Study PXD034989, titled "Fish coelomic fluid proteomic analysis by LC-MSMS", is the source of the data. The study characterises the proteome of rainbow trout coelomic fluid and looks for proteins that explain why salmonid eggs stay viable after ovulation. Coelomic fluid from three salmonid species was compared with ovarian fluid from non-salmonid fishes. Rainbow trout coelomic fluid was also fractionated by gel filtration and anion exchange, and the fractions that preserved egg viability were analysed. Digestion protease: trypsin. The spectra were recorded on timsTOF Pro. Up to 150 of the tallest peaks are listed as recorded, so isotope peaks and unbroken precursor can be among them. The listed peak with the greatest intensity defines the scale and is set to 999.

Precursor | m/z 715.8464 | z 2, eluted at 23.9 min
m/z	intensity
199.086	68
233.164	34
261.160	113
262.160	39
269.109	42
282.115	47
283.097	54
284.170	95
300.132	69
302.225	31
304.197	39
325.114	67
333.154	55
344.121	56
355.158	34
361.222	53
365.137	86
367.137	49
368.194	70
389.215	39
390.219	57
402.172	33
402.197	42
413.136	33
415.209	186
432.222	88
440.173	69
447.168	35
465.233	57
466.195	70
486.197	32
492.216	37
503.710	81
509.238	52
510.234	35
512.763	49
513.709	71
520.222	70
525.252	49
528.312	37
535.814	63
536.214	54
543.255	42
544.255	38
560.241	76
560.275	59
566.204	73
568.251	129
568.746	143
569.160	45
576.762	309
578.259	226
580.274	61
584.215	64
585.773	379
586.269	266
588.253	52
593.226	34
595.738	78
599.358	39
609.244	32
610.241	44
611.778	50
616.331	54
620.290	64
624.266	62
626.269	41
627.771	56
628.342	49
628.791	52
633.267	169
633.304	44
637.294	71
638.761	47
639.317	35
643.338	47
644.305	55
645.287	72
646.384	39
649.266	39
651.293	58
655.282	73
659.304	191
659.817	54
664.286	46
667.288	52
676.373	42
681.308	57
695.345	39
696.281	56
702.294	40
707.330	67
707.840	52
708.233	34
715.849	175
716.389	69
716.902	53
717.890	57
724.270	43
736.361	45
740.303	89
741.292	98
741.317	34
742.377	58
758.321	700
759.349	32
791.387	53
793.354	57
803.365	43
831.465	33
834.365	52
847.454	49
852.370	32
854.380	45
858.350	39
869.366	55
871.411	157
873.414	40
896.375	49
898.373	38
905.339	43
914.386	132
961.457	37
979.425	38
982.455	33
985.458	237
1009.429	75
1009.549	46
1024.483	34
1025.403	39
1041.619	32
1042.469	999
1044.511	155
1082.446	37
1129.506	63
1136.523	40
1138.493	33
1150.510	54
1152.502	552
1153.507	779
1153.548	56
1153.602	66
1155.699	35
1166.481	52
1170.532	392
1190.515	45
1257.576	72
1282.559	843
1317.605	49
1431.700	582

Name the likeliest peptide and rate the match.
IFQGNIDNNMHK
Estimated confidence: confident

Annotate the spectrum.
284.170  y2
415.209  y3
758.321  y6
871.411  y7
985.458  y8
1042.469  y9
1170.532  y10
585.773  y10++
1317.605  y11
659.304  y11++
261.160  b2
389.215  b3
560.275  b5
626.269  y5-NH3
740.303  y6-H2O
741.292  y6-NH3
854.380  y7-NH3
1024.483  y9-H2O
1152.502  y10-H2O
1153.507  y10-NH3
576.762  y10-H2O++
543.255  b5-NH3
1129.506  b10-H2O
233.164  a2
361.222  a3
707.330  p-NH3++
715.849  p++
269.109  int MH
300.132  int QGN
333.154  int FQG
344.121  int DNN
586.269  y10++ iso1

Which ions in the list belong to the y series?
y2, y3, y6, y7, y8, y9, y10 and y11.

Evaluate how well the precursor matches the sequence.
Against the calculated m/z of 715.8459, the error is +0.7 ppm.

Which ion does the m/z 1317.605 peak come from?
At m/z 1317.605 the ion is y11, which denotes the last 11 residues (FQGNIDNNMHK), charge 1+.

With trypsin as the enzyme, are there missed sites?
Zero missed sites.